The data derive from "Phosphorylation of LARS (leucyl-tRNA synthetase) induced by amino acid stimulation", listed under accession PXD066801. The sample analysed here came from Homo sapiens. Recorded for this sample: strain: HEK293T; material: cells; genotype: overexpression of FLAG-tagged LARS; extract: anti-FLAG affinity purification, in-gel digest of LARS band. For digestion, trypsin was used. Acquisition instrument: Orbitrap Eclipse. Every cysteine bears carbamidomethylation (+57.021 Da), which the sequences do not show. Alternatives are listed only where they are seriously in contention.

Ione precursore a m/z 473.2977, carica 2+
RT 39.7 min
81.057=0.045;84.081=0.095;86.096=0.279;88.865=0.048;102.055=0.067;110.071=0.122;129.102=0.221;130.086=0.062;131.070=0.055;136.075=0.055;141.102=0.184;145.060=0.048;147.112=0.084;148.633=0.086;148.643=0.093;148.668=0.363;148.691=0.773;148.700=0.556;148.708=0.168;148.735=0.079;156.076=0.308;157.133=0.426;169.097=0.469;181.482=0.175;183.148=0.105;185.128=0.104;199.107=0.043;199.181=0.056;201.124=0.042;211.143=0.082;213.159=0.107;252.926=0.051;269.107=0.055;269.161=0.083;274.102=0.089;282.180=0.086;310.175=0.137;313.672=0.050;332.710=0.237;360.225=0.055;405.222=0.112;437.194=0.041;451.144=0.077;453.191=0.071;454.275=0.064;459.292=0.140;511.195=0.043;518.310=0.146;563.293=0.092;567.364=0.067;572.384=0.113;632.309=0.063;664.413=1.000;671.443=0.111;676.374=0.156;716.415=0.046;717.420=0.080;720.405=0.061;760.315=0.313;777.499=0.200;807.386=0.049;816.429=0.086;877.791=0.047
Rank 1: APLPLGHIK (very high, 99%)
Modifications: none
Cleavages seen: 5 of 8
Neutral mass: 944.581 Da
Explained peaks: 664.413 = y6, 169.097 = b2, 86.096 = imm L/I, 332.710 = y6(2+), 129.102 = y1-H2O, 777.499 = y7, 141.102 = a2, 518.310 = internal-PLGHI, 110.071 = imm H, 405.222 = internal-PLGH, 84.081 = imm K-NH3, 282.180 = b3, 147.112 = y1, 567.364 = y5, 454.275 = y4, 130.086 = y1-NH3
Another precursor seems to contribute: SGEVLVNVK (2+, m/z 472.77): 145.060 = b2, 274.102 = b3, 360.225 = y3, 459.292 = y4, 671.443 = y6